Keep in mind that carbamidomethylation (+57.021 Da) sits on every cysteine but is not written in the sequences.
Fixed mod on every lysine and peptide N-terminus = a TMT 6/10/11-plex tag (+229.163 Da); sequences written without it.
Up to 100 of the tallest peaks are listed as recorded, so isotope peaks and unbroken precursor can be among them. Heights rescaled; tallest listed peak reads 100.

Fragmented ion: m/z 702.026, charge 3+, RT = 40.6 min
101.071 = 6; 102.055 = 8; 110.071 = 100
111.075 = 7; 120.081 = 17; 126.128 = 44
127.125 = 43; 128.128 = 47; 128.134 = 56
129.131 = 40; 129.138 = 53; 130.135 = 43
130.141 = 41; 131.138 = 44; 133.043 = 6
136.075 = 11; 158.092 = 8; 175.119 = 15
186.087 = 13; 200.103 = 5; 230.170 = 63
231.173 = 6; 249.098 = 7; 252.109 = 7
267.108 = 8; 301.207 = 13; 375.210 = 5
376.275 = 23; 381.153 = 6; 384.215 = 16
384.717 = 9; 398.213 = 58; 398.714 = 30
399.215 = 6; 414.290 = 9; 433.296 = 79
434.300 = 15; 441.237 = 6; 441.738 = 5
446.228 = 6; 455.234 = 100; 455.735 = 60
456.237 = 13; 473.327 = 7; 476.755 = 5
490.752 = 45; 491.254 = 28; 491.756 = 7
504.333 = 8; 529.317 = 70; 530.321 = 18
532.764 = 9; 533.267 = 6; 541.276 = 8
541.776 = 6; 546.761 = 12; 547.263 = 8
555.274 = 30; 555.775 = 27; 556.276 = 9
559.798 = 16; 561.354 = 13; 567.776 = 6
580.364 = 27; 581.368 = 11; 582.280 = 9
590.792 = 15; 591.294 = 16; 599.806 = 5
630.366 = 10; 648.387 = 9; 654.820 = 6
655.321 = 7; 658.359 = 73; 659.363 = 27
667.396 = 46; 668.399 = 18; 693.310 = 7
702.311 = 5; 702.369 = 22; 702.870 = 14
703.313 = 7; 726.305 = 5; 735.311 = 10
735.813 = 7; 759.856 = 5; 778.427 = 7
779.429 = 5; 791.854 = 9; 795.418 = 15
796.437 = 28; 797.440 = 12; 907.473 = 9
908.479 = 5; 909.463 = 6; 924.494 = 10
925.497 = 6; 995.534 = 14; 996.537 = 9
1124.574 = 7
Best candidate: AIDEHNAEAQESFGK (near certain)
Modifications: only the fixed ones; Elemental formula: C85[13C]8H144N22[15N]2O31; Stretches of unproven order: none
Assignments:
| m/z | ion |
|---|---|
| 455.234 | b6²⁺ |
| 110.071 | immonium H |
| 433.296 | y2 |
| 658.359 | b4 |
| 529.317 | b3 |
| 230.170 | intact tag |
| 455.735 | b6²⁺+i |
| 398.213 | b5²⁺ |
| 128.134 | reporter ion |
| 129.138 | reporter ion |
| 128.128 | reporter ion |
| 667.396 | y4 |
| 490.752 | b7²⁺ |
| 126.128 | reporter ion |
| 131.138 | reporter ion |
| 127.125 | reporter ion |
| 130.135 | reporter ion |
| 130.141 | reporter ion |
| 129.131 | reporter ion |
| 555.274 | b8²⁺ |
| 398.714 | b5²⁺+i |
| 796.437 | y5 |
| 491.254 | b7²⁺+i |
| 555.775 | b8²⁺+i |
| 580.364 | y3 |
| 659.363 | b4+i |
| 376.275 | y1 |
| 530.321 | b3+i |
| 668.399 | y4+i |
| 120.081 | immonium F |
| 591.294 | b9²⁺+i |
| 590.792 | b9²⁺ |
| 434.300 | y2+i |
| 795.418 | b5 |
| 995.534 | y7 |
| 186.087 | int. NA |
| 301.207 | b1 |
| 456.237 | b6²⁺+2i |
| 797.440 | y5+i |
| 546.761 | b8-NH3²⁺ |
| 581.368 | y3+i |
| 924.494 | y6 |
| 630.366 | a4 |
| 556.276 | b8²⁺+2i |
| 414.290 | b2 |
| 582.280 | b9-NH3²⁺ |
| 907.473 | y6-NH3 |
| 996.537 | y7+i |
| 267.108 | int. EH |
| 102.055 | immonium E |
| 547.263 | b8-NH3²⁺+i |
| 158.092 | int. NA-CO |
| 252.109 | int. HN |
| 491.756 | b7²⁺+2i |
| 655.321 | b10²⁺+i |
| 778.427 | y5-H2O |
| 111.075 | immonium H+i |
| 249.098 | int. EH-H2O |
| 1124.574 | y8 |
| 101.071 | immonium Q |
| 909.463 | b6 |
| 399.215 | b5²⁺+2i |
| 231.173 | intact tag+i |
| 654.820 | b10²⁺ |
| 446.228 | b6-H2O²⁺ |
| 381.153 | int. EHN |
| 925.497 | y6+i |
| 200.103 | int. AQ |
| 779.429 | y5-H2O+i |
| 908.479 | y6-NH3+i |

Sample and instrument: The analysed material came from Mus musculus. Conditions of this sample: material: CD4+ T cell blasts; extract: streptavidin affinity purification; mixed: p110δ-AviTag vs control pull-down, unstimulated vs TCR-stimulated. Digest: trypsin. Peptides were fragmented with HCD and the spectra were recorded on Q Exactive Plus.